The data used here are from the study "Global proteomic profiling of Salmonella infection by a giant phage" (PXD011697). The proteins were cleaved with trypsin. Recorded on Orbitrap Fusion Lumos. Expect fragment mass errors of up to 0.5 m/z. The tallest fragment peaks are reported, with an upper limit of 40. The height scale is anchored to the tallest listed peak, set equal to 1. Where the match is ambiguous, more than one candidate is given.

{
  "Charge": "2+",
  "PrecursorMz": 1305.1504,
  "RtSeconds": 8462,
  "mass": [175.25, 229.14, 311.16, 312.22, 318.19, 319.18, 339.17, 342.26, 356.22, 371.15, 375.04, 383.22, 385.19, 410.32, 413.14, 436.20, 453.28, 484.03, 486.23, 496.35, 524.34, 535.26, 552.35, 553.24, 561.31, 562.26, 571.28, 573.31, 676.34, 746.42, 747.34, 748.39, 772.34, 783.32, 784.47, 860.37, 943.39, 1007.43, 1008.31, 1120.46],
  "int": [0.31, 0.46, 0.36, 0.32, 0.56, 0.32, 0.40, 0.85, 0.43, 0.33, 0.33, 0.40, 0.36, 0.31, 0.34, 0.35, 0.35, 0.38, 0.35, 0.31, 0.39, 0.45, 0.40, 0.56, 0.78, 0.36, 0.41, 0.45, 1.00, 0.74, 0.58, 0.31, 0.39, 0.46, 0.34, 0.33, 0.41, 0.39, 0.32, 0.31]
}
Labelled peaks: 561.31 y5 | 676.34 y6 +N(deam) | 860.37 y8 +IA | 1007.43 y9 +M(ox) | 1120.46 y10 +L | 229.14 b2 +LD | 342.26 b3 +I | 413.14 b4 +A | 571.28 b6 +TG | 496.35 b5-H2O | 562.26 y5 iso1
Sequence: LDIATGETIEFAEVLM(ox)IAN(deam)GEEVK - good
Mods: oxidation on M16 and deamidation on N19
Chemical formula: C114H185N25O42S
Theoretical neutral mass: 2608.2830 Da
Bonds covered: 9 of 23
Neutral mass: 2608.286 Da
Stretches of unproven order: L1-D2, T5-G6, E7-V14, I17-A18, G20-K24